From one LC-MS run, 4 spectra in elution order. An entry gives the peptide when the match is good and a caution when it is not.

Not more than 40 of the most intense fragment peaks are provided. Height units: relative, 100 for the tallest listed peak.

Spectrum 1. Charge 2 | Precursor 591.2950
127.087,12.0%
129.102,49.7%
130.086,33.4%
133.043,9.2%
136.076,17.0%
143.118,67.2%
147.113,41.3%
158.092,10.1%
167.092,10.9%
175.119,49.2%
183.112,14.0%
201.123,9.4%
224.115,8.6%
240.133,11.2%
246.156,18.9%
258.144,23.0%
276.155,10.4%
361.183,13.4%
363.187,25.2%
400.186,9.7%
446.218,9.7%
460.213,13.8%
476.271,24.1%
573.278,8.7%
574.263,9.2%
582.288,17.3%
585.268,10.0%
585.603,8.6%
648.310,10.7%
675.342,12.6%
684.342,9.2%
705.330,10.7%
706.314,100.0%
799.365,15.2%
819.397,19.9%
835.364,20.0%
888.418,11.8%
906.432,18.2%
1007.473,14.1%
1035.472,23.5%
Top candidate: (+57.02)-RTFEDISEK
How sure: 40%
Alternative assignments: RTFED(+57.02)ISEK [20%]; RTFE(+57.02)DISEK [10%]
These differ only in where the modification sits.
Precursor neutral mass: 1180.575 Da
Ion assignments for the leading candidate:
147.113	y_1
276.155	y_2
363.187	y_3
476.271	y_4
706.314	b_5
819.397	b_6
906.432	b_7
1035.472	b_8
129.102	y_1-H2O
130.086	y_1-NH3
258.144	y_2-H2O
573.278	b_4-H2O
574.263	b_4-NH3
888.418	b_7-H2O
1007.473	a_8
582.288	precursor-H2O(2+)
183.112	internal-IS-H2O
201.123	internal-IS

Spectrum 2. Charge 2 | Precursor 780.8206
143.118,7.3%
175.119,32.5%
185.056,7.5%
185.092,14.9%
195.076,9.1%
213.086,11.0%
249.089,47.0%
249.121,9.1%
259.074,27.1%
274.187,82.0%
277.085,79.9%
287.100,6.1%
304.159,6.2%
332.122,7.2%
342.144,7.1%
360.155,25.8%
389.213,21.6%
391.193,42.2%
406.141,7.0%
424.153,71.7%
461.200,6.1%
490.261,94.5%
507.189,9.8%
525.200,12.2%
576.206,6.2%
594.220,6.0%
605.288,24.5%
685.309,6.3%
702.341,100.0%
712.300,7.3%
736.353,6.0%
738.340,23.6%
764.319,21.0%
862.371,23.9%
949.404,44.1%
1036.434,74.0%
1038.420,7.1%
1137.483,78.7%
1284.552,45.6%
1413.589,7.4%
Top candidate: M(+15.99)EFTSSC(+57.02)PN(+0.98)VSER
How sure: 99%
Elemental formula: C62H97N17O26S2
Mass error: +2.2 ppm
Intensity explained: 79%
Precursor neutral mass: 1559.627 Da
Ion assignments:
175.119	y_1
304.159	y_2
391.193	y_3
490.261	y_4
605.288	y_5
702.341	y_6
862.371	y_7
949.404	y_8
1036.434	y_9
1137.483	y_10
1284.552	y_11
1413.589	y_12
277.085	b_2
424.153	b_3
525.200	b_4
685.309	y_6-NH3
213.086	b_2-CH4SO
259.074	b_2-H2O
360.155	b_3-CH4SO
406.141	b_3-H2O
461.200	b_4-CH4SO
507.189	b_4-H2O
594.220	b_5-H2O
249.089	a_2
249.121	internal-FT

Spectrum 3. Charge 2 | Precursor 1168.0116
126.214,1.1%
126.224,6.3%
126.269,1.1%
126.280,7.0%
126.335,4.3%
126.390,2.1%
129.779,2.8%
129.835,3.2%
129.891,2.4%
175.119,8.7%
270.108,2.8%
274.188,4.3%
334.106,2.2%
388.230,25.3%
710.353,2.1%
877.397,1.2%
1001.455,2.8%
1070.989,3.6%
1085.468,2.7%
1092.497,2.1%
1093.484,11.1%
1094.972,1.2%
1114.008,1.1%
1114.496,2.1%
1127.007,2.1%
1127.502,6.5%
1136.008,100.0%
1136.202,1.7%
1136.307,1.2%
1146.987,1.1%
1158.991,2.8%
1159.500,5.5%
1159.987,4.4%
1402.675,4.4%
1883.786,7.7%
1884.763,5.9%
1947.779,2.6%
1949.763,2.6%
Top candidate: (+57.02)-M(+15.99)EFTSSC(+57.02)PNVSERSFDNVR
How sure: 35%
Alternative assignments: M(+15.99)E(+57.02)FTSSC(+57.02)PNVSERSFDNVR [5%]
These differ only in where the modification sits.
Precursor neutral mass: 2334.009 Da
Ion assignments for the leading candidate:
175.119	y_1
274.188	y_2
388.230	y_3
710.353	y_12(2+)
877.397	y_15(2+)
1001.455	y_17(2+)
334.106	b_2
1947.779	b_16
1092.497	y_9-NH3
1402.675	y_12-NH3
270.108	b_2-CH4SO
1883.786	b_16-CH4SO
1136.008	precursor-CH4SO(2+)
1158.991	precursor-H2O(2+)
1159.500	precursor-NH3(2+)

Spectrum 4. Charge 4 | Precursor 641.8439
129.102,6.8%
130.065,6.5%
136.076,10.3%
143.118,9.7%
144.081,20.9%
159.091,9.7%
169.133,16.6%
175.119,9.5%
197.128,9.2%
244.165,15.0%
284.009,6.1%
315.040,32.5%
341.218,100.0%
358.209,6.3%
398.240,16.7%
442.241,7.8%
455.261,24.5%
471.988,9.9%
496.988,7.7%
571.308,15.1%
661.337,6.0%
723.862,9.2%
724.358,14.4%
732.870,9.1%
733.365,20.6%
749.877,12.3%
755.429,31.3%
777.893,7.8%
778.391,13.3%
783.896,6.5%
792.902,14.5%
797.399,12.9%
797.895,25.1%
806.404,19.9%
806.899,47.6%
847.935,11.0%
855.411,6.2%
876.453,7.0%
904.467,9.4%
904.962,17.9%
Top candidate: EGGLLTLAGAKAALDGTPGMIGYGMAK at M+1
How sure: 35%
Precursor neutral mass: 2563.346 Da (M+1 peak)
Ion assignments:
876.453	y_18(2+)
904.962	y_19(2+)
571.308	b_6
755.429	b_8
129.102	y_1-H2O
904.467	b_20-NH3(2+)
136.076	imm. Y

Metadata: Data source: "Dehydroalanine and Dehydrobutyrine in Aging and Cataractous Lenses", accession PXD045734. Sample: Homo sapiens. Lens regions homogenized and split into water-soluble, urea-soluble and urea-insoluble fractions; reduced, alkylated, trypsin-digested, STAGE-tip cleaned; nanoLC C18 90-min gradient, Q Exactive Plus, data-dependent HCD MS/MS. Recorded for this sample: material: lens fiber cells; extract: urea-insoluble fraction; lens region: outer nucleus. The peptides result from digestion with trypsin. Ions fragmented via HCD.